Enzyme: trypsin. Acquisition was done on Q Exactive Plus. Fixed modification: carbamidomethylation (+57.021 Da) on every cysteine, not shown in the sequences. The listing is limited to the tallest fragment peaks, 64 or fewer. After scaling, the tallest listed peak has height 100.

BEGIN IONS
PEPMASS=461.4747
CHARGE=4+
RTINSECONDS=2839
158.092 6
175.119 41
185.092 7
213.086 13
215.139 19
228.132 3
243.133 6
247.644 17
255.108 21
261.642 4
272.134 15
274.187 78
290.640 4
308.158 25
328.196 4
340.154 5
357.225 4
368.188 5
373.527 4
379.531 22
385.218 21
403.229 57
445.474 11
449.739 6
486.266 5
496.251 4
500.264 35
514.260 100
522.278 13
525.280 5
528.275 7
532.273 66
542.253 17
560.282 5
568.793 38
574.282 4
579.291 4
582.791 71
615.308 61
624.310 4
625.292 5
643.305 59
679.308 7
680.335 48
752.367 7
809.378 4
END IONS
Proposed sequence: DRLEEVREHM(ox)EEVR
Match confidence: 99%
Could also be: none
Modifications: oxidation on M10
Calculated mass: 1841.8690 Da
Matched intensity: 77%
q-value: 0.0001
Neutral mass: 1841.870 Da
Interpreted peaks: 158.092 [y1-NH3]; 175.119 [y1]; 215.139 [int(LE-CO)]; 243.133 [int(LE)]; 255.108 [b2-NH3]; 272.134 [b2]; 274.187 [y2]; 308.158 [y5-CH4SO^2]; 340.154 [y5^2]; 357.225 [a3]; 368.188 [b3-NH3]; 385.218 [b3]; 403.229 [y3]; 445.474 [parent-CH4SO^4]; 449.739 [b7^2]; 486.266 [a4]; 496.251 [b4-H2O]; 514.260 [b4]; 522.278 [int(VREH)]; 528.275 [int(RLEE)]; 532.273 [y4]; 542.253 [y8-H2O^2]; 574.282 [b9-NH3^2]; 582.791 [b9^2]; 615.308 [a5]; 625.292 [b5-H2O]; 643.305 [b5]; 679.308 [y5]; 752.367 [y6-CH4SO]